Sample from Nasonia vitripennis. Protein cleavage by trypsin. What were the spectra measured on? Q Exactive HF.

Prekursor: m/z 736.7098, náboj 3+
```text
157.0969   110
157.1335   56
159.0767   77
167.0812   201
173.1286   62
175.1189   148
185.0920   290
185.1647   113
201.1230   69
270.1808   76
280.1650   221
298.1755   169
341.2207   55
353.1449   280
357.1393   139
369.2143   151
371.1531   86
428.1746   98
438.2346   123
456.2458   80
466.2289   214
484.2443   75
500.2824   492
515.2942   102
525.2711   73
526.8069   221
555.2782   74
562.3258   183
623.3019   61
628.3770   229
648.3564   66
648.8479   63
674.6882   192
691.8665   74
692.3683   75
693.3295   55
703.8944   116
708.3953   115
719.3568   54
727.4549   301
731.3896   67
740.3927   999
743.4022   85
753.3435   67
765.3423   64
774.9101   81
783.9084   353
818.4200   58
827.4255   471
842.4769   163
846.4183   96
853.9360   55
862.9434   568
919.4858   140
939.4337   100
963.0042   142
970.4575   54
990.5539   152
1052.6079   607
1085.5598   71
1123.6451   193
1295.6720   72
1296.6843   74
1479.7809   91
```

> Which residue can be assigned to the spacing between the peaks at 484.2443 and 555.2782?
The gap is 71.0339, which matches alanine (A), residue mass 71.0371.

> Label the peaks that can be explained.
| m/z | ion |
|---|---|
| 175.1189 | y_1 |
| 500.2824 | y_4 |
| 628.3770 | y_5 |
| 842.4769 | y_7 |
| 1052.6079 | y_9 |
| 526.8069 | y_9^2+ |
| 1123.6451 | y_10 |
| 562.3258 | y_10^2+ |
| 648.3564 | y_12^2+ |
| 691.8665 | y_13^2+ |
| 1479.7809 | y_14 |
| 740.3927 | y_14^2+ |
| 783.9084 | y_15^2+ |
| 827.4255 | y_16^2+ |
| 862.9434 | y_17^2+ |
| 919.4858 | y_18^2+ |
| 963.0042 | y_19^2+ |
| 674.6882 | y_20^3+ |
| 371.1531 | b_4 |
| 484.2443 | b_5 |
| 555.2782 | b_6 |
| 731.3896 | y_14-18^2+ |
| 774.9101 | y_15-18^2+ |
| 818.4200 | y_16-18^2+ |
| 853.9360 | y_17-18^2+ |
| 353.1449 | b_4-18 |
| 466.2289 | b_5-18 |
| 159.0767 | a_2 |
| 456.2458 | a_5 |
| 157.0969 | int(PS-28) |
| 167.0812 | int(PS-18) |
| 173.1286 | int(SI-28) |
| 185.0920 | int(PS) |
| 201.1230 | int(SI) |
| 280.1650 | int(PSI-18) |
| 298.1755 | int(PSI) |
| 357.1393 | int(PSGD) |
| 369.2143 | int(APSI) |
| 428.1746 | int(PSGDA) |
| 692.3683 | y_13^2+ 13C |

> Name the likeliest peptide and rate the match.
  DAPSIASSPSGDAPIDVKPVER [0.99]